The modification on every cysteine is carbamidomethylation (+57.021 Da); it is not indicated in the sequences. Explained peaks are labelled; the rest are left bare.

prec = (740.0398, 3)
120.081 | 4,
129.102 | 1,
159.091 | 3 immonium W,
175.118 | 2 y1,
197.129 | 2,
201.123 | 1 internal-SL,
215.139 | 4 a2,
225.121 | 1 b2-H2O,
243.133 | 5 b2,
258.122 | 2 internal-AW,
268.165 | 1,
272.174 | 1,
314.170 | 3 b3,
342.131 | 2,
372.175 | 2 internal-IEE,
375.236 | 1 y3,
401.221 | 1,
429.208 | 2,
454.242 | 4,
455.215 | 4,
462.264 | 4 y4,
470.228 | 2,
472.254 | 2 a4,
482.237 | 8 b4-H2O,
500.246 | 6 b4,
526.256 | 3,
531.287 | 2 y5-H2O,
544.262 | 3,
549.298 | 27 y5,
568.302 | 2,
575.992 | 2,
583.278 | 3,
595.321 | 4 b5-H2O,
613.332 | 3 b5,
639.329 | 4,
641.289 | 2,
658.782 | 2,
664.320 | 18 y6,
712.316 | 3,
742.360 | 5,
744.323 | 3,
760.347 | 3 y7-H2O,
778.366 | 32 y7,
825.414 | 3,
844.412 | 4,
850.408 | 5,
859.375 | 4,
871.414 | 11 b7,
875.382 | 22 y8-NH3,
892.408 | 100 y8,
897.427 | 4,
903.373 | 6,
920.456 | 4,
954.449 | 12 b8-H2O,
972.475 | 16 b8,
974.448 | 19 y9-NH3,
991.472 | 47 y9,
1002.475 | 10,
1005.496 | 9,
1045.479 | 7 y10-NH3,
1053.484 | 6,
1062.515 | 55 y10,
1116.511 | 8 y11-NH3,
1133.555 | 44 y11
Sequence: ELAWIEETLAAVNNDSSSLR 0.99
Theoretical neutral mass: 2217.0913 Da | Mass error: +2.8 ppm | Explained intensity: 81% | Bond coverage: 16 of 19 | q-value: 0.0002 | Protein match: leucine--tRNA ligase (PPAR00522_LOCUS6220, A0A7S0UUZ6) | Residues: 781-800 | Neutral mass: 2217.098 Da | Order taken from the database: E1-L2, S18-L19

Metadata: In terms of species, the sample is from Polytomella sp. SAG 198.80. Proteins were cut into peptides with trypsin. Data were collected on Q Exactive HF.